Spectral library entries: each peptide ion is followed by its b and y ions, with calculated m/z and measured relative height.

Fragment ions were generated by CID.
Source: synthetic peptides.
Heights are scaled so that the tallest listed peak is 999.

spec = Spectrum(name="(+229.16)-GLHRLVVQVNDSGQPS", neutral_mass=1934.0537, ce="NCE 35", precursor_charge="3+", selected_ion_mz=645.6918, ions=[(203.103,40,"y2"),(502.832,10,"b7 2+"),(566.861,10,"b8 2+"),(616.395,20,"b9 2+"),(673.417,10,"b10 2+"),(730.930,20,"b11 2+"),(774.446,20,"b12 2+"),(803.353,20,"y8"),(866.986,999,"b14 2+")])

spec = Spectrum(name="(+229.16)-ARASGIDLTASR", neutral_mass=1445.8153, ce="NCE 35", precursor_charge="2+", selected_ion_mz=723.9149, ions=[(262.151,10,"y2"),(301.207,20,"b1"),(333.188,10,"y3"),(393.245,50,"b6 2+"),(416.730,10,"y8 2+"),(434.236,20,"y4"),(450.759,140,"b7 2+"),(457.308,50,"b2"),(507.301,20,"b8 2+"),(528.346,20,"b3"),(547.320,999,"y5"),(557.825,50,"b9 2+"),(573.815,20,"y11 2+"),(593.343,60,"b10 2+"),(615.378,20,"b4"),(636.859,100,"b11 2+"),(662.347,40,"y6"),(672.399,20,"b5"),(775.431,10,"y7"),(785.483,30,"b6"),(832.452,20,"y8"),(900.510,889,"b7"),(919.484,40,"y9"),(990.521,80,"y10"),(1013.594,20,"b8"),(1185.679,20,"b10"),(1272.711,80,"b11")])

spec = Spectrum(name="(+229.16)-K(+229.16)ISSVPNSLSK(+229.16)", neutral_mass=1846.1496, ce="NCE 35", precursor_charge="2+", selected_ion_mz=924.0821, ions=[(376.276,70,"y1"),(463.308,130,"y2"),(487.298,20,"y7 2+"),(576.392,40,"y3"),(587.428,300,"b1"),(636.390,20,"b8 2+"),(663.424,60,"y4"),(700.512,120,"b2"),(736.448,30,"b10 2+"),(777.467,30,"y5"),(787.544,80,"b3"),(874.576,999,"b4"),(973.645,529,"b5"),(1060.620,90,"y8"),(1147.652,240,"y9"),(1184.740,50,"b7"),(1260.736,210,"y10"),(1271.772,30,"b8"),(1384.856,100,"b9"),(1471.888,60,"b10")])

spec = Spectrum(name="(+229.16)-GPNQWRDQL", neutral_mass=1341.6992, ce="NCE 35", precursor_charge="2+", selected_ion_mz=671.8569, ions=[(287.192,50,"b1"),(375.187,20,"y3"),(384.244,20,"b2"),(484.767,150,"b6 2+"),(498.287,70,"b3"),(531.289,40,"y4"),(542.280,999,"b7 2+"),(606.310,350,"b8 2+"),(626.346,240,"b4"),(717.368,60,"y5"),(812.425,110,"b5"),(845.426,20,"y6"),(959.469,10,"y7"),(1056.522,110,"y8")])

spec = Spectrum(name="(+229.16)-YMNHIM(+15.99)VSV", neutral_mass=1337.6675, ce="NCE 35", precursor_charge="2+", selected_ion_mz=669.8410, ions=[(388.192,130,"b4 2+"),(444.734,150,"b5 2+"),(451.222,50,"y4"),(518.251,999,"b6 2+"),(524.274,20,"b2"),(564.306,20,"y5"),(567.786,959,"b7 2+"),(611.302,320,"b8 2+"),(638.317,699,"b3"),(701.365,10,"y6"),(775.376,160,"b4"),(888.460,250,"b5"),(1035.495,10,"b6")])

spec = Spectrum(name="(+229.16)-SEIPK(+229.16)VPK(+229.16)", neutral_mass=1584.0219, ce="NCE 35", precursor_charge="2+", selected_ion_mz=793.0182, ions=[(317.202,60,"b1"),(376.276,160,"y1"),(446.245,509,"b2"),(473.328,689,"y2"),(507.323,50,"b5 2+"),(513.857,350,"y5 2+"),(556.858,230,"b6 2+"),(559.329,509,"b3"),(570.399,250,"y6 2+"),(572.397,90,"y3"),(605.384,50,"b7 2+"),(634.921,120,"y7 2+"),(656.382,20,"b4"),(929.655,40,"y4"),(1013.640,200,"b5"),(1026.708,999,"y5"),(1112.708,539,"b6"),(1139.792,170,"y6"),(1209.761,40,"b7"),(1268.834,30,"y7")])

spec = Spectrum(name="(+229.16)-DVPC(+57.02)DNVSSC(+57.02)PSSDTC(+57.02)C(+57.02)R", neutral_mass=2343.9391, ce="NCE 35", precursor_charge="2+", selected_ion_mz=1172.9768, ions=[(345.197,170,"b1"),(444.266,290,"b2"),(495.180,20,"y3"),(541.318,20,"b3"),(596.228,509,"y4"),(701.349,30,"b4"),(711.255,40,"y5"),(765.292,10,"y13 2+"),(798.287,70,"y6"),(816.376,999,"b5"),(885.319,30,"y7"),(902.821,20,"y15 2+"),(930.419,160,"b6"),(951.348,120,"y16 2+"),(982.372,539,"y8"),(1000.882,110,"y17 2+"),(1029.487,210,"b7"),(1116.519,140,"b8"),(1142.402,190,"y9"),(1203.551,60,"b9"),(1229.434,150,"y10"),(1316.466,340,"y11"),(1363.582,180,"b10"),(1415.535,70,"y12"),(1529.578,909,"y13"),(1547.667,20,"b12"),(1634.699,10,"b13"),(1644.605,60,"y14"),(1749.726,360,"b14"),(1804.635,30,"y15"),(1901.688,519,"y16")])

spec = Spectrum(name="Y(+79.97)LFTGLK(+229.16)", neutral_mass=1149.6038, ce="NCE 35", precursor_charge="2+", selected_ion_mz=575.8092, ions=[(357.121,200,"b2"),(376.276,999,"y1"),(397.752,210,"y5 2+"),(454.294,10,"y6 2+"),(489.360,210,"y2"),(504.189,320,"b3"),(546.381,649,"y3"),(605.237,290,"b4"),(647.429,549,"y4"),(662.259,120,"b5"),(775.343,589,"b6"),(794.497,280,"y5")])

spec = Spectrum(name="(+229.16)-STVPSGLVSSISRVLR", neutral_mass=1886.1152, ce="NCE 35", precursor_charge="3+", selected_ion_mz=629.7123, ions=[(288.203,40,"y2"),(317.202,80,"b1"),(387.271,120,"y3"),(415.764,80,"y7 2+"),(418.250,200,"b2"),(459.280,120,"y8 2+"),(508.814,200,"y9 2+"),(517.318,719,"b3"),(543.373,120,"y4"),(565.356,120,"y10 2+"),(593.867,240,"y11 2+"),(614.371,879,"b4"),(637.383,80,"y12 2+"),(685.909,559,"y13 2+"),(701.403,120,"b5"),(735.444,280,"y14 2+"),(743.489,120,"y6"),(750.933,160,"b13 2+"),(758.425,719,"b6"),(785.967,719,"y15 2+"),(800.467,719,"b14 2+"),(830.521,120,"y7"),(857.009,999,"b15 2+"),(871.509,519,"b7"),(917.553,80,"y8"),(970.577,80,"b8")])

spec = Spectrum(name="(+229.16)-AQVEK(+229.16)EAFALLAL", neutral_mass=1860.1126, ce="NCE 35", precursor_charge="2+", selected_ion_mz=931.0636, ions=[(429.266,10,"b2"),(528.334,10,"b3"),(572.342,50,"b6 2+"),(607.861,80,"b7 2+"),(657.377,20,"b4"),(667.400,40,"y10 2+"),(681.395,150,"b8 2+"),(716.914,669,"b9 2+"),(718.450,10,"y7"),(773.456,829,"b10 2+"),(829.998,999,"b11 2+"),(865.516,450,"b12 2+"),(1143.677,10,"b6"),(1204.750,10,"y9"),(1214.714,10,"b7"),(1361.783,20,"b8"),(1432.820,20,"b9")])